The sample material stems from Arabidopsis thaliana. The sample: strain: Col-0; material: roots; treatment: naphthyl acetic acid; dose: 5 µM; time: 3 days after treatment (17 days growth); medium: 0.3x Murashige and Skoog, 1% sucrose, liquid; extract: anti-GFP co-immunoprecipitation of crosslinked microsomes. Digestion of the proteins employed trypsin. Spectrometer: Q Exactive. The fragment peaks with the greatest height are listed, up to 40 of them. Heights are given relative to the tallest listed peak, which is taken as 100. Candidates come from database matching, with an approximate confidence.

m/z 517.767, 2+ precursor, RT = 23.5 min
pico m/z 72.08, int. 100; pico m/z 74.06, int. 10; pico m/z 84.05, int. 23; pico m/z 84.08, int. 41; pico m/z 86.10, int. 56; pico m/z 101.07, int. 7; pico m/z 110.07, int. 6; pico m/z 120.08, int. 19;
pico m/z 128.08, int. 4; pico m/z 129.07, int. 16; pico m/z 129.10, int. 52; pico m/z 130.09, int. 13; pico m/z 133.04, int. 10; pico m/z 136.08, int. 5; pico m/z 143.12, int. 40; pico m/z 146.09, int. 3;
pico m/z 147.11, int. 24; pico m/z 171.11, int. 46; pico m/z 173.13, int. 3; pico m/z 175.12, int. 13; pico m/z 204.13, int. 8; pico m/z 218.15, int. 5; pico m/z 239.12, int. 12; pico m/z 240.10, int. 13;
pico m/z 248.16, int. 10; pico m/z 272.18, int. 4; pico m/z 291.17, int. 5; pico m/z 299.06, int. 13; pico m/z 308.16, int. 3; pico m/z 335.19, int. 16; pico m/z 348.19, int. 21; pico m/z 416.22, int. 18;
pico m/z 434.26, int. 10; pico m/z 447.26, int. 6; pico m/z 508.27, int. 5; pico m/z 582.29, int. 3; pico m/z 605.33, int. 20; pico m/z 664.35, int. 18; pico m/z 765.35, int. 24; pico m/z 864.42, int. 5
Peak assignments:
147.11 y1
204.13 y2
291.17 y3
348.19 y4
447.26 y5
605.33 y7
765.35 y8
864.42 y9
171.11 b2
129.10 y1-18
130.09 y1-17
143.12 a2
72.08 imm. V
74.06 imm. T
84.08 imm. K-17
133.04 imm. C(cam)
Best match: VAVC[Carbamidomethyl]GTVGSGK (0.99)
PTMs: carbamidomethylation on C4; Elemental formula: C42H75N13O15S; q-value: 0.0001